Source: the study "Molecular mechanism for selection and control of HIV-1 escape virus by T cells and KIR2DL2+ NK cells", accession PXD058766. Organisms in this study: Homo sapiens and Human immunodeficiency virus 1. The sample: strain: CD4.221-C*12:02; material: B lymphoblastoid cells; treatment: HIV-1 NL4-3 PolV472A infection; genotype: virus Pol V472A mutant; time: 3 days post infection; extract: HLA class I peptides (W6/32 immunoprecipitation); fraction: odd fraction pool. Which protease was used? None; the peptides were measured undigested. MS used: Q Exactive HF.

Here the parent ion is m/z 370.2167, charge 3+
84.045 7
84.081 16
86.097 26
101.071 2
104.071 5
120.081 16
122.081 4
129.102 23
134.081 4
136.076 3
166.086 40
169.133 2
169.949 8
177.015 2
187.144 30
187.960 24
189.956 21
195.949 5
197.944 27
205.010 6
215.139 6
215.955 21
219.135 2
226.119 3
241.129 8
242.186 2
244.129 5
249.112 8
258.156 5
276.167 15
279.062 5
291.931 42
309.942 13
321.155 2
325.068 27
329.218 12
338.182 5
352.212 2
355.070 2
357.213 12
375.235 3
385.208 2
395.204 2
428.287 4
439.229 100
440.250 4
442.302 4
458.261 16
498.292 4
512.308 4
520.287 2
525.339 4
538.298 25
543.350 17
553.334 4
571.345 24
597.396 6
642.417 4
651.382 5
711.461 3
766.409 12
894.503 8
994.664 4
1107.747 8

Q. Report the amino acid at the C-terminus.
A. Tyrosine, symbol Y.

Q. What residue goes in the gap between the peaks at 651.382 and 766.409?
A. The observed gap, 115.027, agrees with the residue mass of aspartate (D), 115.027.

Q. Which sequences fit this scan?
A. TIKDIVTRY - high

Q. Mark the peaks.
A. 84.08: imm. K-NH3, 86.10: imm. L/I, 136.08: imm. Y, 187.14: a(2), 215.14: b(2), 321.16: y(2)-NH3, 338.18: y(2), 357.21: int. IKD, 439.23: y(3), 440.25: b(4)-H2O, 458.26: b(4), 520.29: y(4)-H2O, 538.30: y(4), 543.35: a(5), 553.33: b(5)-H2O, 571.35: b(5), 651.38: y(5), 766.41: y(6), 894.50: y(7)

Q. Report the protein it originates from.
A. Isoleucine--tRNA ligase, cytoplasmic (IARS1, P41252, Homo sapiens), residues 63 to 71.

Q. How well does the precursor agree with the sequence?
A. Taking 370.2169 as the calculated m/z, the error equals -0.5 ppm.

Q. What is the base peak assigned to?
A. For m/z 439.229, the assignment is y(3): the last 3 residues (TRY), charge 1+.

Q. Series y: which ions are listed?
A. y2, y3, y4, y5, y6 and y7.